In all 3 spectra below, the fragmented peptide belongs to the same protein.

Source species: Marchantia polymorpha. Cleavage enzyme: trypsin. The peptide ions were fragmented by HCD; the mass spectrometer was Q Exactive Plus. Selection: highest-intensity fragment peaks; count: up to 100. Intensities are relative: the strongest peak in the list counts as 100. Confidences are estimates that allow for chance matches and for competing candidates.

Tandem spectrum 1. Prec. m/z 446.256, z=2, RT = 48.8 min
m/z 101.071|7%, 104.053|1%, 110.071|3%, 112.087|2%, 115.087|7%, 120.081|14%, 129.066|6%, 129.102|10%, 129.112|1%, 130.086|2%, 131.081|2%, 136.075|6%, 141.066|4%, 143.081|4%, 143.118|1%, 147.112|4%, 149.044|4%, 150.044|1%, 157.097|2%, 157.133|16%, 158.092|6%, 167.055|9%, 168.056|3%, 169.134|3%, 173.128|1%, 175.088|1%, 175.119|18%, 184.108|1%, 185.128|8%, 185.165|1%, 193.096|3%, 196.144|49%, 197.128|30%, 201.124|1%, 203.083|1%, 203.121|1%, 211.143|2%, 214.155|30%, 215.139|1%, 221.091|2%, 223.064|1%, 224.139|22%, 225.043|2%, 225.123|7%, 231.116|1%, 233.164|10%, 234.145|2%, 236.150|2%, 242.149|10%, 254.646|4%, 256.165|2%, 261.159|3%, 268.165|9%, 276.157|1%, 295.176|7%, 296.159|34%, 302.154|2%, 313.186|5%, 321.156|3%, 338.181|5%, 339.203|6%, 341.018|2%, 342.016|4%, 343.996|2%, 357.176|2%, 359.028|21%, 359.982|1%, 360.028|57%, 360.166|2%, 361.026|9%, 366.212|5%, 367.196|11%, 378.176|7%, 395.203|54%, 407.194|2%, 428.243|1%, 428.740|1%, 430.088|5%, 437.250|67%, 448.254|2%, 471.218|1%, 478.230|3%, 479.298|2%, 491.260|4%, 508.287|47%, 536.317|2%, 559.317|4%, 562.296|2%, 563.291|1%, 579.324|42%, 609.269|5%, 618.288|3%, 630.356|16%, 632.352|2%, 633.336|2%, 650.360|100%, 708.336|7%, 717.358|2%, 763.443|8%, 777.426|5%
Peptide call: QLAALGYR
Estimated confidence: 0.99
Assignments: y6 (650.360) | parent-18^2 (437.250) | y3 (395.203) | y4 (508.287) | y5 (579.324) | b3-17 (296.159) | a2 (214.155) | b2-18 (224.139) | y1 (175.119) | internal LA-28 (157.133) | b4-17 (367.196) | b2 (242.149) | y7 (763.443) | internal LA (185.128) | b2-17 (225.123) | y3-17 (378.176) | a1 (101.071) | internal AA-28 (115.087) | b3-18 (295.176) | Imm-Y (136.075) | y1-17 (158.092) | b3 (313.186) | b4-18 (366.212) | y2 (338.181) | internal AA (143.081) | y4-17 (491.260) | y4^2 (254.646) | internal GY-28 (193.096) | y2-17 (321.156) | internal GY (221.091) | y6-17 (633.336) | internal LAA (256.165) | b6-18 (536.317) | b5-18 (479.298) | Imm-R-17 (112.087) | y5-17 (562.296) | Imm-R (129.112)

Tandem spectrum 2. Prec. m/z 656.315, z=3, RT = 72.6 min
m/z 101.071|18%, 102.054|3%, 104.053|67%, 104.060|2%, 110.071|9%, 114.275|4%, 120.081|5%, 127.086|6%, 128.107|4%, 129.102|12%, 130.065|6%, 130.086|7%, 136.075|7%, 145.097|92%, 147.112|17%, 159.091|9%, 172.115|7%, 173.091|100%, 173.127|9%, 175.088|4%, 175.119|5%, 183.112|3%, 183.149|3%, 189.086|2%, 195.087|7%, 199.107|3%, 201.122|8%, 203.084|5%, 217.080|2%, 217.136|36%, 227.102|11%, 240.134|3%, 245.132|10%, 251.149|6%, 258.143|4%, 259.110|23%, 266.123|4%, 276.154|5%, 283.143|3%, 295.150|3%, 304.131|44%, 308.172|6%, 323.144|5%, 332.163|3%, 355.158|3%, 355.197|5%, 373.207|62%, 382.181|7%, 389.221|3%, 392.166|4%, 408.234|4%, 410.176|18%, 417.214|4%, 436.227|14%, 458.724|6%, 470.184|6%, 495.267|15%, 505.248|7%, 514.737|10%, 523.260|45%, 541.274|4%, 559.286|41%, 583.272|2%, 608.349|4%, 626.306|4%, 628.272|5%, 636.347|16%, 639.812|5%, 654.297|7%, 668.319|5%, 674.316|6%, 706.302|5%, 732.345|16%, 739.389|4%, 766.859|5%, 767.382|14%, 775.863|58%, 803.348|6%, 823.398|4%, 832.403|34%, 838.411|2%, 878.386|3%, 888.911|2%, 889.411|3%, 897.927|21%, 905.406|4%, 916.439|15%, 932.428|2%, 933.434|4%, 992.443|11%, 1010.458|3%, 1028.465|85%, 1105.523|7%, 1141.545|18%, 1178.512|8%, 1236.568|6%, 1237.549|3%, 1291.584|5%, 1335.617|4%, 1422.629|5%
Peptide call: TAMLSGAGHLPQEDWPEK
Estimated confidence: 0.99
Assignments: b2 (173.091) | a2 (145.097) | y8 (1028.465) | Imm-M (104.053) | y3 (373.207) | y14^2 (775.863) | b3 (304.131) | y4 (559.286) | internal ML-28 (217.136) | y15^2 (832.403) | y16^2 (897.927) | y9 (1141.545) | Imm-Q (101.071) | y1 (147.112) | y13^2 (732.345) | y1-18 (129.102) | internal PE (227.102) | internal ML (245.132) | y8^2 (514.737) | Imm-H (110.071) | Imm-W (159.091) | internal LS-28 (173.127) | internal LS (201.122) | y1-17 (130.086) | internal GH (195.087) | internal HL (251.149) | y5 (674.316) | y6 (803.348) | internal GHL (308.172) | internal PQED (470.184) | y14-18^2 (766.859) | y10^2 (639.812) | internal GAGH (323.144) | y2 (276.154) | y11^2 (668.319) | internal AM (203.084) | y3-18 (355.197) | y15-18^2 (823.398) | y11 (1335.617) | y17^2 (933.434) | internal AGH (266.123) | internal AM-28 (175.088) | b4 (417.214) | y4-18 (541.274) | y2-18 (258.143) | internal PE-28 (199.107) | y8-18 (1010.458) | y16-17^2 (889.411) | a4 (389.221) | internal MLS (332.163) | internal PQE (355.158) | internal LS-18 (183.112) | Imm-E (102.054) | y16-18^2 (888.911)

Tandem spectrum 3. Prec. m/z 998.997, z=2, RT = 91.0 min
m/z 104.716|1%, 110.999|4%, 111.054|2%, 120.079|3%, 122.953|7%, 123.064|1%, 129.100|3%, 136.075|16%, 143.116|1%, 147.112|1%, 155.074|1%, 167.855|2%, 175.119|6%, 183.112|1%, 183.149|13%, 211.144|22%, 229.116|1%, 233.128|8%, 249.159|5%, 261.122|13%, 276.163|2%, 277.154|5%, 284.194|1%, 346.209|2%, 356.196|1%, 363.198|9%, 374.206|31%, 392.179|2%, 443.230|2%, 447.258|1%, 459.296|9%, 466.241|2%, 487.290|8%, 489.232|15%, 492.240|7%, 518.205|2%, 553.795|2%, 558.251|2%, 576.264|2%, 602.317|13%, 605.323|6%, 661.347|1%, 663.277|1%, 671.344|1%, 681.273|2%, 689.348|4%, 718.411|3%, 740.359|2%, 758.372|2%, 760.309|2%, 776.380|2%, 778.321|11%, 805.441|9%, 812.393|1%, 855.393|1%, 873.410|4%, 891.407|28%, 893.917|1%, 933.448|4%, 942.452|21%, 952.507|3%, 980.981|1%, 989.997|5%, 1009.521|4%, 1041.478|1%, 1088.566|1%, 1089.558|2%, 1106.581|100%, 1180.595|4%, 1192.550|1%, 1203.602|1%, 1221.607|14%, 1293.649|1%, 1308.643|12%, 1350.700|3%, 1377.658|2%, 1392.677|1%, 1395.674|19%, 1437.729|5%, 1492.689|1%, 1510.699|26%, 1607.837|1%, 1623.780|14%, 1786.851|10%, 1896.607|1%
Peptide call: LPYLDSSDPGFSLLESTR
Estimated confidence: 0.99
Assignments: y10 (1106.581) | b3 (374.206) | b8 (891.407) | y14 (1510.699) | b2 (211.144) | y17^2 (942.452) | y13 (1395.674) | Imm-Y (136.075) | internal PYLD (489.232) | y15 (1623.780) | y11 (1221.607) | internal PY (261.122) | a2 (183.149) | b5 (602.317) | y12 (1308.643) | y16 (1786.851) | y3 (363.198) | a4 (459.296) | y7 (805.441) | b4 (487.290) | internal PY-28 (233.128) | y4 (492.240) | y1 (175.119) | y5 (605.323) | parent-18^2 (989.997) | internal YL (277.154) | internal YL-28 (249.159) | y9 (1009.521) | y17-18^2 (933.448) | b6 (689.348) | Imm-F (120.079) | y8 (952.507) | y6 (718.411) | internal PYLDS (576.264) | internal YLD (392.179) | y10^2 (553.795) | y13-18 (1377.658) | y10-17 (1089.558) | b7 (776.380) | y2 (276.163) | a3 (346.209) | b7-18 (758.372) | y10-18 (1088.566) | b11 (1192.550) | internal LD (229.116) | b6-18 (671.344) | y14-18 (1492.689) | y15^2 (812.393) | b3-18 (356.196) | y11-18 (1203.602)

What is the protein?
AB hydrolase-1 domain-containing protein (AXG93_2818s1040, A0A176VXD8).

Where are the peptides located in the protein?
QLAALGYR (159-166), LPYLDSSDPGFSLLESTR (296-313), TAMLSGAGHLPQEDWPEK (366-383).

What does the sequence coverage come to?
The sequence coverage is 44 of 455 residues, equal to 10%.